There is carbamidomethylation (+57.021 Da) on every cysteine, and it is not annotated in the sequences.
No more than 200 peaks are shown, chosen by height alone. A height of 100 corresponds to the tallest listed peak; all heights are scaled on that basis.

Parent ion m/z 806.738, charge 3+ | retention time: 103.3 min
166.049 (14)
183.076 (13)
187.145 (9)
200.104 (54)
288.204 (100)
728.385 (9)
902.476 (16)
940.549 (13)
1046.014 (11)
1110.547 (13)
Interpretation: AQESAEPFAERFDLVPEVDIR
Confidence in the match: tentative, 60%
Identified fragments: b2-17 183.076; b2 200.104; y2 288.204; y6 728.385; y8 940.549

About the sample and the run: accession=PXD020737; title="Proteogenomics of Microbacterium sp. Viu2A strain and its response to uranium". Origin (species): Microbacterium sp. Conditions of this sample: strain: Viu2A. Peptides were generated by digestion with trypsin. The mass spectrometer used for acquisition was Q Exactive HF.